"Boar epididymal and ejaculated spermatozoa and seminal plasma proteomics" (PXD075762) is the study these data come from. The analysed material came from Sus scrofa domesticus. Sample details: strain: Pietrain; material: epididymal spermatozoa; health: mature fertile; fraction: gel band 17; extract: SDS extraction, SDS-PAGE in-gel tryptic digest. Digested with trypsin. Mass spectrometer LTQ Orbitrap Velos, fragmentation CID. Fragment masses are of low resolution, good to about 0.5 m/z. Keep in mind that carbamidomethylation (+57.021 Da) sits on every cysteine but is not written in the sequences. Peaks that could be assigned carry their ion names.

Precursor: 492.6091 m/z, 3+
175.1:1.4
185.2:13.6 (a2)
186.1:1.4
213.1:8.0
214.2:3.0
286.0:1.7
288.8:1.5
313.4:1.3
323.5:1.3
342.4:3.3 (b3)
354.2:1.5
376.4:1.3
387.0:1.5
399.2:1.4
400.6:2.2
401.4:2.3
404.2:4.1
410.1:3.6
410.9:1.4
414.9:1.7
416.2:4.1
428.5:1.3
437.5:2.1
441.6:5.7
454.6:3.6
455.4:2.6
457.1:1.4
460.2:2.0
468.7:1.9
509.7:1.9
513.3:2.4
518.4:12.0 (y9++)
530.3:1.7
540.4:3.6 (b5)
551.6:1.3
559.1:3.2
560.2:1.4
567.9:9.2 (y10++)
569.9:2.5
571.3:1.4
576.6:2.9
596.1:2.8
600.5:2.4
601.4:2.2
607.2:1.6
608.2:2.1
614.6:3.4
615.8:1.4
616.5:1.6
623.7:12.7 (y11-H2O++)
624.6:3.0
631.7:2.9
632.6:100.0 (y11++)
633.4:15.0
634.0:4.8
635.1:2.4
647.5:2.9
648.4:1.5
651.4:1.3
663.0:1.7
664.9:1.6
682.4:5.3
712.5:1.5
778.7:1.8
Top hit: LVEVVKTPM[Oxidation]TSQK
Assignment confidence: fairly confident
PTMs: oxidation on M9; Elemental formula: C64H114N16O21S; Intensity explained: 51%; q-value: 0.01; Source protein: Hydroxyacyl-coenzyme A dehydrogenase, mitochondrial (HADH, P00348); Protein's organism: Sus scrofa; Precursor neutral mass: 1474.805 Da; Residues whose order the peaks leave open: L1-V2, K6-K13